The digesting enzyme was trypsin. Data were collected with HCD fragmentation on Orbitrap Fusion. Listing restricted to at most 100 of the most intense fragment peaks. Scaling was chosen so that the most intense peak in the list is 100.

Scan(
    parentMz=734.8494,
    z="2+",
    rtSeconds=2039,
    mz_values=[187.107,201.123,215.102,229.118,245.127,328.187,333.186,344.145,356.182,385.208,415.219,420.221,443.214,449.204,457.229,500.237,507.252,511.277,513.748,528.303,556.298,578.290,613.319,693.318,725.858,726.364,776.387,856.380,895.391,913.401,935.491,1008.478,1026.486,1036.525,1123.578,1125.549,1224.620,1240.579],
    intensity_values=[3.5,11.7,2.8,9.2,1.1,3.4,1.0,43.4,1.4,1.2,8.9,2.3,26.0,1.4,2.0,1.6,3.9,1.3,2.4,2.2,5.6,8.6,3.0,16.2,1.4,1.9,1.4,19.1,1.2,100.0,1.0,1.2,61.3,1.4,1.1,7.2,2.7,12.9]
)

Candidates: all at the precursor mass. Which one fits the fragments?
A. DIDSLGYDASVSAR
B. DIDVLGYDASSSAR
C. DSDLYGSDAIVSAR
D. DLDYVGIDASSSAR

Best fit: B
Compare the matched b and y ions: 5 for A, 17 for B, 1 for C and 10 for D.

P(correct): 99%
Peak annotations: internal-DV-28 (187.107) | a2 (201.123) | internal-DV (215.102) | b2 (229.118) | internal-IDV (328.187) | y3 (333.186) | b3 (344.145) | internal-DVLG (385.208) | a4 (415.219) | y4 (420.221) | b4 (443.214) | internal-LGYD (449.204) | y5 (507.252) | y10^2+ (513.748) | a5 (528.303) | b5 (556.298) | y6 (578.290) | b6 (613.319) | y7 (693.318) | b7 (776.387) | y8 (856.380) | y9-18 (895.391) | y9 (913.401) | y10-18 (1008.478) | y10 (1026.486) | y11 (1125.549) | y12 (1240.579)